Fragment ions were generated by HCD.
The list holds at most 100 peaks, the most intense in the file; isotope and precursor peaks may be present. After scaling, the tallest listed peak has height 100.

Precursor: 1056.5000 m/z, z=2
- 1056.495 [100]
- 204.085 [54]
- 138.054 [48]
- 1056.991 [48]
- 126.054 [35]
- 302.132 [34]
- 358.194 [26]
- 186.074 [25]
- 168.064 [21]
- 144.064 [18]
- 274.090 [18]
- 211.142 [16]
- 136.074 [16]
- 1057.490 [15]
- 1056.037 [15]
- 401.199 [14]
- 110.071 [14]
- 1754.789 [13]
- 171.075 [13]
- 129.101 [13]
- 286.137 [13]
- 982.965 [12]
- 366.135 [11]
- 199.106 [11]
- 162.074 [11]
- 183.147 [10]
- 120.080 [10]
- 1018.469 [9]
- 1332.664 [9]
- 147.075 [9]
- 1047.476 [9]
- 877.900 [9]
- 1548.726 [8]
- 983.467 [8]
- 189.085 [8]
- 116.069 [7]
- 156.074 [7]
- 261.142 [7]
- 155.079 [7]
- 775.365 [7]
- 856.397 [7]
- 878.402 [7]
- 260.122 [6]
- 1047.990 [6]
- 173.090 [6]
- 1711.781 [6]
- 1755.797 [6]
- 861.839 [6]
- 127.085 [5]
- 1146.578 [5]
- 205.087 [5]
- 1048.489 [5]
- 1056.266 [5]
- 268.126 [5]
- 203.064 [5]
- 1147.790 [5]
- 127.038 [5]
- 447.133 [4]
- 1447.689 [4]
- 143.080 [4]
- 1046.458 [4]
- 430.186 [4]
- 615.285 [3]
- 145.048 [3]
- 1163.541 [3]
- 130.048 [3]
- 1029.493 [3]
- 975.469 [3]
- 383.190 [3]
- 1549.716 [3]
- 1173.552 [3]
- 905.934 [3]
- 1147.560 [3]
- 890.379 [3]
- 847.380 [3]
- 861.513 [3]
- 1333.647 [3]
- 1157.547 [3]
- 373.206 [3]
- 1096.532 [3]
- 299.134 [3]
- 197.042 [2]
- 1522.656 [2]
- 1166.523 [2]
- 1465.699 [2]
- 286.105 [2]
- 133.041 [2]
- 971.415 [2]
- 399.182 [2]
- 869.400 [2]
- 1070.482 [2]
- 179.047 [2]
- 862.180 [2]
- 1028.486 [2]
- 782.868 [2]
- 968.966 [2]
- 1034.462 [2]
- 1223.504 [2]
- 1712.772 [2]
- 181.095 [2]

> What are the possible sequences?
SDVVYTDWKKDKC(cam)EPLE
Confidence: 0.99

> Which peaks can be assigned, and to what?
130.048: y_1-H2O
133.041: imm. C(cam)
136.074: imm. Y
203.064: b_2
261.142: y_2
302.132: b_3
358.194: y_3
373.206: a_4
383.190: b_4-H2O
401.199: b_4
775.365: y_6
847.380: y_13-H2O^2
856.397: y_13^2
869.400: b_14-NH3^2
877.900: b_14^2
878.402: b_14^2+i
890.379: y_7
905.934: y_14^2
982.965: b_16^2
983.467: b_16^2+i
1018.469: y_8
1047.476: parent-H2O^2
1056.495: parent^2
1056.991: parent^2+i
1057.490: parent^2+2i
1146.578: y_9
1332.664: y_10
1447.689: y_11
1465.699: b_12
1548.726: y_12
1549.716: y_12+i
1711.781: y_13
1712.772: y_13+i
1754.789: b_14
1755.797: b_14+i